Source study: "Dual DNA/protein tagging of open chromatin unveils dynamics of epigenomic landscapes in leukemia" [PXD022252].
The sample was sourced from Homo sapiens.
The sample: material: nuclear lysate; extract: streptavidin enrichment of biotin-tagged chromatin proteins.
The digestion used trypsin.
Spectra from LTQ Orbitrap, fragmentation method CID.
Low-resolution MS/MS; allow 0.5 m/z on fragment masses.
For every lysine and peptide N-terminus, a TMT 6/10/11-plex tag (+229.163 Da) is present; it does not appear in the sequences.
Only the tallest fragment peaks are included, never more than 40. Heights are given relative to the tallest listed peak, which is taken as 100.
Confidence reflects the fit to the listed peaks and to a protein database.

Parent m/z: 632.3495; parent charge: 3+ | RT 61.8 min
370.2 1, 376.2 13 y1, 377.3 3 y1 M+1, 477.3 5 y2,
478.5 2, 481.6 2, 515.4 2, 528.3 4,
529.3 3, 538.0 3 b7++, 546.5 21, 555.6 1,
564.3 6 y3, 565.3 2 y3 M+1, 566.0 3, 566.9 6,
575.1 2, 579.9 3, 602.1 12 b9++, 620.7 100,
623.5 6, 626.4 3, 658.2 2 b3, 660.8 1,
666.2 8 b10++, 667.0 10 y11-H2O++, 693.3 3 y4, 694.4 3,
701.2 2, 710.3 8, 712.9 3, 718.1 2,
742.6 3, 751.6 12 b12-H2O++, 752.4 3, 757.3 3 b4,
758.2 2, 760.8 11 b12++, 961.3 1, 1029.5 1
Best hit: EWLVGM[Oxidation]LGAESTK, 99%
Mass error: -0.5 ppm
Matched intensity: 33%
Bond coverage: 7 of 12
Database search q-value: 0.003
Source protein: DNA topoisomerase 2-beta (TOP2B, Q02880)
Residues: 1056-1068
Observed mass: 1894.027 Da
Residues the ladder does not order: E1-L3, G5-L7, G8-A9